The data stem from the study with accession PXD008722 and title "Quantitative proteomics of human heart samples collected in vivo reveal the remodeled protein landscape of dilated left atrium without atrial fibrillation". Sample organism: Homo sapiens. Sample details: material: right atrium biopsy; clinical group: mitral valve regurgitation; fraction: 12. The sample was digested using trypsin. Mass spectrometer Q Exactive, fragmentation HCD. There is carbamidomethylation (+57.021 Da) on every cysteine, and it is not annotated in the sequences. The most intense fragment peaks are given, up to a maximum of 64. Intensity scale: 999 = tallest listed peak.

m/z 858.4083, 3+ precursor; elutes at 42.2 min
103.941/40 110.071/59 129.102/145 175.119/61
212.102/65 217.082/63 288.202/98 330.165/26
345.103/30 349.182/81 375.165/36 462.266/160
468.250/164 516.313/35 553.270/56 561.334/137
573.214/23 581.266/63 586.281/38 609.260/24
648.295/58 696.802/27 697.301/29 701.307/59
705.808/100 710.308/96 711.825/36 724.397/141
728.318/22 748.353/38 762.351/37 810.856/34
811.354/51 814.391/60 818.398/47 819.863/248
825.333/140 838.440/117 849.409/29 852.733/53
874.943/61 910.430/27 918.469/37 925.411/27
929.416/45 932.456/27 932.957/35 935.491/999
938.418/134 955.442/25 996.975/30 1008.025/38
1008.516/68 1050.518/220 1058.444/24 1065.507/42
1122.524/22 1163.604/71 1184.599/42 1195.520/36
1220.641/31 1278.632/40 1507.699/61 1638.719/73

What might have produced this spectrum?
TDLNHEN(+0.98)LKGGDDLDPNYVLSSR
ID confidence: almost certain, 99%

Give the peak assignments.
| m/z | ion |
|---|---|
| 175.12 | y1 +R |
| 349.18 | y3 +SS |
| 462.27 | y4 +L |
| 561.33 | y5 +V |
| 724.40 | y6 +Y |
| 838.44 | y7 +N |
| 935.49 | y8 +P |
| 468.25 | y8++ |
| 1050.52 | y9 +D |
| 1163.60 | y10 +L |
| 1278.63 | y11 +D |
| 1507.70 | y14 +GGD |
| 818.40 | y15++ +K |
| 874.94 | y16++ +L |
| 932.46 | y17++ +N(+0.98) |
| 996.98 | y18++ +E |
| 1065.51 | y19++ +H |
| 1122.52 | y20++ +N |
| 217.08 | b2 +TD |
| 330.17 | b3 +L |
| 581.27 | b5 +NH |
| 710.31 | b6 +E |
| 825.33 | b7 +N(+0.98) |
| 938.42 | b8 +L |
| 648.30 | b12++ |
| 705.81 | b13++ +D |
| 762.35 | b14++ +L |
| 1638.72 | b15 +D |
| 819.86 | b15++ |
| 925.41 | b17++ +PN |
| 918.47 | y8-NH3 |
| 553.27 | b10-H2O++ |
| 696.80 | b13-H2O++ |
| 697.30 | b13-NH3++ |
| 810.86 | b15-H2O++ |
| 811.35 | b15-NH3++ |
| 910.43 | a8 |
| 852.73 | precursor-NH3+++ |
| 212.10 | int. PN |
| 345.10 | int. GGDD |
| 375.17 | int. PNY |
| 110.07 | immonium H |
| 932.96 | y17++ iso1 |

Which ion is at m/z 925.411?
It is b17++ at m/z 925.411: the first 17 residues (TDLNHENLKGGDDLDPN), charge 2+.

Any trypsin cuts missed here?
1, located after K9.

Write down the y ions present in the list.
y1, y3, y4, y5, y6, y7, y8, y9, y10, y11, y14, y15, y16, y17, y18, y19 and y20.